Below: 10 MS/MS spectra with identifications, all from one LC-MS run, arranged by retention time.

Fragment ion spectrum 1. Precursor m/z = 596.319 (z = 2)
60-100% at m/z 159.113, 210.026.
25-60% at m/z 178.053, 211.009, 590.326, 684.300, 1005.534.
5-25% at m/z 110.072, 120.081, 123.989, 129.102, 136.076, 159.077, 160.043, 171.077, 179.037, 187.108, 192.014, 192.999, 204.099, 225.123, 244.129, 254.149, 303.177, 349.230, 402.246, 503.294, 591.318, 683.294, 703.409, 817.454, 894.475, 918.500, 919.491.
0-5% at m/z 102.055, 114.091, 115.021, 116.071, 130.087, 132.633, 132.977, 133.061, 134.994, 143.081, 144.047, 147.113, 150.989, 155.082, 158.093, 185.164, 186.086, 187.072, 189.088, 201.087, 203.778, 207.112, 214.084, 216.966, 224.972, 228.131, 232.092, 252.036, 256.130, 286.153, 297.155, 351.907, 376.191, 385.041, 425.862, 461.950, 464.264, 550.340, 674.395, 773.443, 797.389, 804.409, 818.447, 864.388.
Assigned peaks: {"y3 +GAR": 303.177, "y4 +V": 402.246, "y5 +T": 503.294, "y6 +S": 590.326, "y7 +L": 703.409, "y8 +N": 817.454, "y9 +T": 918.500, "y10 +S": 1005.534, "b2 +SV": 187.108, "y1-NH3": 158.093, "y3-NH3": 286.153, "b3-H2O": 256.130, "a2": 159.113}
Match: SVSTNLSTVGAR - firm, 99%
Backbone bonds with an ion: 8 of 11

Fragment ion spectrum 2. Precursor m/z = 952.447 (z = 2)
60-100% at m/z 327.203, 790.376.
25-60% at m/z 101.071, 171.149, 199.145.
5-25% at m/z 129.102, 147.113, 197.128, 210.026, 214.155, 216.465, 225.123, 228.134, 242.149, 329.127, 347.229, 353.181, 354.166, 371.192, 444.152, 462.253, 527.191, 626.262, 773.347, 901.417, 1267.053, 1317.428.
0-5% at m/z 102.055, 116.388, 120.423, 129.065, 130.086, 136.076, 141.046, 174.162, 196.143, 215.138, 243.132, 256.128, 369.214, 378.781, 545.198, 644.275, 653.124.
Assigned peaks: {"y1 +K": 147.113, "y3 +TV": 347.229, "y4 +D": 462.253, "y7 +PCQ": 790.376, "b2 +VV": 199.145, "b3 +Q": 327.203, "y1-H2O": 129.102, "y1-NH3": 130.086, "y7-NH3": 773.347, "y8-H2O": 901.417, "a2": 171.149, "internal QL-CO": 214.155, "internal LE-CO": 215.138, "internal LE-H2O": 225.123, "internal VQ": 228.134, "internal QL": 242.149, "internal LE": 243.132, "internal PCQ": 329.127, "internal QLE-H2O": 353.181, "internal QLE": 371.192, "internal PCQD": 444.152, "internal PCQDT": 545.198, "internal PCQDTV": 644.275, "immonium Q": 101.071, "immonium E": 102.055}
Match: VVQLEANCQEPCQDTVK - good, 90%

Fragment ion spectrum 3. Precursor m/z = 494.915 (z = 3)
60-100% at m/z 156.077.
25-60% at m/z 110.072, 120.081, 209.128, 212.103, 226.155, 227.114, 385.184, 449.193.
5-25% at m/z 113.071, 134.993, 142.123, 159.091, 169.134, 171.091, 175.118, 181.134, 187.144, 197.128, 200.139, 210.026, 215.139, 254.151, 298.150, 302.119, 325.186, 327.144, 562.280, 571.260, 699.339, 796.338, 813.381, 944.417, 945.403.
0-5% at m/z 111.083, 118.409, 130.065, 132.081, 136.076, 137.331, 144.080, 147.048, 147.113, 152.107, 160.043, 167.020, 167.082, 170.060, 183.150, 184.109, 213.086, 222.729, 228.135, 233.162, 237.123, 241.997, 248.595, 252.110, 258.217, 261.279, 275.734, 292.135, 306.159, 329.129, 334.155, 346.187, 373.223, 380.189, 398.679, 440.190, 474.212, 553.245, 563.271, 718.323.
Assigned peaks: {"y1 +R": 175.118, "y3 +GN": 346.187, "y4 +C": 449.193, "y5 +L": 562.280, "y6 +H": 699.339, "y7 +N": 813.381, "y8 +M": 944.417, "b2 +IT": 215.139, "y7-NH3": 796.338, "y7-NH3^2": 398.679, "b2-H2O": 197.128, "a2": 187.144, "internal PNL": 325.186, "immonium H": 110.072}
Match: ITPNLMNHLCGNR - good, 90%

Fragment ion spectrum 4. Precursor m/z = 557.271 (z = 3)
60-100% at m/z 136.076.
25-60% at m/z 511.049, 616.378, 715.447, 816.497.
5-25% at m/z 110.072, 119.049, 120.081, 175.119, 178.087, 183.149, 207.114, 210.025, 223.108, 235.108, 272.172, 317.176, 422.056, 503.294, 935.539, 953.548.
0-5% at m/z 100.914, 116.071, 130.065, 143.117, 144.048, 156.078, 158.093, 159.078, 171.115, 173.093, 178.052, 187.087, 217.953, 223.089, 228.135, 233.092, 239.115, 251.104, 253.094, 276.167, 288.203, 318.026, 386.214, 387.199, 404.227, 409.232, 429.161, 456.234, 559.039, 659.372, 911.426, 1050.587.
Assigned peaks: {"y1 +R": 175.119, "y2 +T": 276.167, "y3 +Q": 404.227, "y4 +V": 503.294, "y5 +L": 616.378, "y6 +V": 715.447, "y7 +T": 816.497, "y8 +H": 953.548, "b2 +YS": 251.104, "y1-NH3": 158.093, "y3-H2O": 386.214, "y3-NH3": 387.199, "y8-H2O": 935.539, "y9-H2O": 1050.587, "b2-H2O": 233.092, "a2": 223.108, "internal SF-CO": 207.114, "internal VQ": 228.135, "internal SF": 235.108, "internal HT": 239.115, "internal DH": 253.094, "immonium H": 110.072, "immonium F": 120.081, "immonium Y": 136.076}
Match: YSFCTDHTVLVQTR - good, 90%

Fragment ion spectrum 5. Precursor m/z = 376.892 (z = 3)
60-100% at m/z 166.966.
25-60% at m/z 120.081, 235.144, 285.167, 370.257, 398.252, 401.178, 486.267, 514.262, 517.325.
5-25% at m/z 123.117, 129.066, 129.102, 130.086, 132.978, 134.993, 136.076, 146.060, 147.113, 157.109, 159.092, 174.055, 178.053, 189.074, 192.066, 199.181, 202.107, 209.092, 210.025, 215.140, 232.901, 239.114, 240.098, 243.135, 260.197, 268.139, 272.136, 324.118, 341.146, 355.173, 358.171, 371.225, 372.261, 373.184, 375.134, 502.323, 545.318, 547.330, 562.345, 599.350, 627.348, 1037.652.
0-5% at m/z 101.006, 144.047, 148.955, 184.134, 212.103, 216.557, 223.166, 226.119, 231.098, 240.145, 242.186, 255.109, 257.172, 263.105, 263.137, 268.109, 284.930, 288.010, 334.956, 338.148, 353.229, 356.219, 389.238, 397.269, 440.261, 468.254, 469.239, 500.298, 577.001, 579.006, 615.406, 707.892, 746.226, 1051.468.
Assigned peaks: {"y1 +K": 147.113, "y2 +L": 260.197, "y3 +E": 389.238, "y4 +L": 502.323, "y5 +L": 615.406, "b5": 514.262, "b6 +L": 627.348, "y1-H2O": 129.102, "y1-NH3": 130.086, "y2-H2O": 242.186, "y3-H2O": 371.225, "b3-H2O": 240.098, "a5": 486.267, "a6": 599.350}
Match: GEAQKLLELK - good, 90%
Backbone bonds with an ion: 5 of 9

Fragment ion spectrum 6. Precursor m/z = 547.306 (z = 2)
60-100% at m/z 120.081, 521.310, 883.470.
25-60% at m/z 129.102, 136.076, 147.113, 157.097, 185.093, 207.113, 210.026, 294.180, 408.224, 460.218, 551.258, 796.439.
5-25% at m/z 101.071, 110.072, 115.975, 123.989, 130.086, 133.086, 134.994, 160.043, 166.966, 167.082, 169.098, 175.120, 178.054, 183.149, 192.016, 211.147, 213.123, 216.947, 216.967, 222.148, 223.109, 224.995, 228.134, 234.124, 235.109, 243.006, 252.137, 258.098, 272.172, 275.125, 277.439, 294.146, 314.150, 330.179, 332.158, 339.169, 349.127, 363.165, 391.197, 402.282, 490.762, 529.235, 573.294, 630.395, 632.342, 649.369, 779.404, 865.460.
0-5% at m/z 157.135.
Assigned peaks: {"y1 +K": 147.113, "y2 +F": 294.180, "y3 +N": 408.224, "y4 +I": 521.310, "y5 +Q": 649.369, "y6 +F": 796.439, "y7 +S": 883.470, "y8^2 +P": 490.762, "b2 +IP": 211.147, "b5 +SFQ": 573.294, "y1-H2O": 129.102, "y1-NH3": 130.086, "y3-NH3": 391.197, "y5-NH3": 632.342, "y6-NH3": 779.404, "y7-H2O": 865.460, "a2": 183.149, "internal PS-CO": 157.097, "internal PS-H2O": 167.082, "internal PS": 185.093, "internal SF-CO": 207.113, "internal IN": 228.134, "internal SF": 235.109, "internal SFQ": 363.165, "internal PSFQ": 460.218, "immonium Q": 101.071, "immonium F": 120.081}
Match: IPSFQINFK - firm, 99%
Backbone bonds with an ion: 8 of 8

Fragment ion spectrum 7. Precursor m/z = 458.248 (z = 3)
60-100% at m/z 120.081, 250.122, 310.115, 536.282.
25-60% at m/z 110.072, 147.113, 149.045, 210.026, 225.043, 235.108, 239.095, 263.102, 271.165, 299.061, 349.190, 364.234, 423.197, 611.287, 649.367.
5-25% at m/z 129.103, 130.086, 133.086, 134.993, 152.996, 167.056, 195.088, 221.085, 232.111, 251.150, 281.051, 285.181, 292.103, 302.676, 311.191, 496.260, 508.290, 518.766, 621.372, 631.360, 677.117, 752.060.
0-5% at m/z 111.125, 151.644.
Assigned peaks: {"y1 +K": 147.113, "y2 +C": 250.122, "y3 +V": 349.190, "y4 +F": 496.260, "y5 +D": 611.287, "b3 +ILH": 364.234, "b5 +GD": 536.282, "b6 +L": 649.367, "y1-H2O": 129.103, "y1-NH3": 130.086, "y2-H2O": 232.111, "b6-H2O": 631.360, "a5": 508.290, "a6": 621.372, "internal HG": 195.088, "internal DF-CO": 235.108, "internal LH": 251.150, "internal DF": 263.102, "internal HGD": 310.115, "internal LHGD": 423.197, "immonium H": 110.072, "immonium F": 120.081}
Match: ILHGDLIDFVCK - good, 90%

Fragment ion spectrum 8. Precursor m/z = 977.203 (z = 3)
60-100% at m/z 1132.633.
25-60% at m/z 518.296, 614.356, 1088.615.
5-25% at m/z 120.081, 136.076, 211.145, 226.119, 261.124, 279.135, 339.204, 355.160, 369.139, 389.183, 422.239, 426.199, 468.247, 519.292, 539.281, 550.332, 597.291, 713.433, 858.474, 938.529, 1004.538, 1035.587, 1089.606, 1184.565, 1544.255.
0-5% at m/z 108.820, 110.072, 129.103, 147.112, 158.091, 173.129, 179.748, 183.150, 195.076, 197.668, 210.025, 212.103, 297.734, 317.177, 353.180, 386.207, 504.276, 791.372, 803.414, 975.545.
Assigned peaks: {"y1 +K": 147.112, "y5": 614.356, "y6 +V": 713.433, "y8 +PQ": 938.529, "y9 +P": 1035.587, "y9^2": 518.296, "y10 +P": 1132.633, "b6": 550.332, "b10": 975.545, "b11 +I": 1088.615, "y1-H2O": 129.103, "y3-H2O": 386.207, "b3-NH3": 226.119, "internal PL-CO": 183.150, "internal PL": 211.145, "internal GGP": 212.103, "internal LPQ": 339.204, "internal PQE": 355.160, "internal PPQV": 422.239, "internal PQEA": 426.199, "internal LPQE": 468.247, "internal PPPQV": 519.292, "internal PQEAI": 539.281, "internal PLQEE": 597.291}
Match: KGGPPLPQEAIPLQEELPPPQVPIEQK - good, 90%
Backbone bonds with an ion: 9 of 26

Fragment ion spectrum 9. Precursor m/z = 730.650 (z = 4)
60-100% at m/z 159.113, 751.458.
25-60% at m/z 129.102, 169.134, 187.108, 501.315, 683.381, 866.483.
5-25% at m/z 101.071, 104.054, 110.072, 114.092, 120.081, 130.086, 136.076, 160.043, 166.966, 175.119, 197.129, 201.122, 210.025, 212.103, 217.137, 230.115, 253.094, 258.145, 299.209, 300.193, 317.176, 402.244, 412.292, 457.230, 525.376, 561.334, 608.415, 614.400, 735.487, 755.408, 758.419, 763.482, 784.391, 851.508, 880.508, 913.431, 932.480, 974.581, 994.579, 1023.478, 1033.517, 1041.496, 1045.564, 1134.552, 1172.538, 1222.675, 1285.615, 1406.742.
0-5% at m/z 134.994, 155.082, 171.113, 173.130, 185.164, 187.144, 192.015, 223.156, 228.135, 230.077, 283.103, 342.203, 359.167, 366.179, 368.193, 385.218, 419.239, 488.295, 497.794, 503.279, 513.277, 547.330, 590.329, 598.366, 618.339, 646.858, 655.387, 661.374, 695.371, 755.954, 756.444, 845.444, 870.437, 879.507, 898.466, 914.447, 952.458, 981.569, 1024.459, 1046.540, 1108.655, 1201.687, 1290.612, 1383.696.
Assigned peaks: {"y1 +R": 175.119, "y3 +NI": 402.244, "y4 +V": 501.315, "y5 +I": 614.400, "y6 +H": 751.458, "y7 +D": 866.483, "y8 +K": 994.579, "y8^2": 497.794, "b2 +SV": 187.108, "b3 +L": 300.193, "y3-NH3": 385.218, "b14-NH3^2": 784.391, "a2": 159.113, "internal IDI": 342.203, "internal DHI": 366.179, "internal DILD": 457.230, "immonium Q": 101.071, "immonium M": 104.054, "immonium H": 110.072}
Match: SVLMQENRPTSIDILDLKDHIVNIR - good, 90%
Backbone bonds with an ion: 9 of 24
Probably co-isolated: VREQLGPVTQEFWDNLEK, 3+, precursor 730.04. Ions: y4 503.279, b4 513.277, b6 683.381, b8 879.507

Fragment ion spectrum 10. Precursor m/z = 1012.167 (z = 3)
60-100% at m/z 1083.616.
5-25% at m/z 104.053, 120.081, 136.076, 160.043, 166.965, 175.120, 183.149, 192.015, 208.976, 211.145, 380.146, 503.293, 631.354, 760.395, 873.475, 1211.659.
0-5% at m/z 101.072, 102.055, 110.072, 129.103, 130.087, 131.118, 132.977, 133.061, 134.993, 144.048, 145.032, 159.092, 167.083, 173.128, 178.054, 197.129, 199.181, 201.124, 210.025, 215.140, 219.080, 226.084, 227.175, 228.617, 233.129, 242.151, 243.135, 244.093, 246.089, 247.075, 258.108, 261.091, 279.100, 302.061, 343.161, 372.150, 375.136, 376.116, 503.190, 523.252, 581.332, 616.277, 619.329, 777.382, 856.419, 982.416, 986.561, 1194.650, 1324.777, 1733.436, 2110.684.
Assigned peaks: {"y1 +R": 175.120, "y5": 503.293, "y6 +Q": 631.354, "y7 +E": 760.395, "y8 +L": 873.475, "y9 +L": 986.561, "y10 +P": 1083.616, "y11 +Q": 1211.659, "y12 +L": 1324.777, "b2 +MN": 246.089, "b3 +E": 375.136, "b4 +Q": 503.190, "b5 +L": 616.277, "y11-NH3": 1194.650, "internal SL-CO": 173.128, "internal PL-CO": 183.149, "internal LT-H2O": 197.129, "internal IL-CO": 199.181, "internal SL": 201.124, "internal PL": 211.145, "internal LT": 215.140, "internal DM-CO": 219.080, "internal NE-H2O": 226.084, "internal IL": 227.175, "internal QL": 242.151, "internal EI": 243.135, "internal NE": 244.093, "internal DM": 247.075, "internal EQ": 258.108, "internal ME": 261.091, "internal YD": 279.100, "internal LND": 343.161, "internal NEQ": 372.150, "internal DME": 376.116, "internal TYD": 380.146, "internal PLLEQ": 581.332, "immonium Q": 101.072, "immonium E": 102.055, "immonium M": 104.053, "immonium Y": 136.076}
Match: MNEQLNDLTYDMEILQPLLEQGASLR - firm, 99%
Backbone bonds with an ion: 13 of 25

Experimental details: Digestion protease: trypsin. What were the spectra measured on? Q Exactive HF.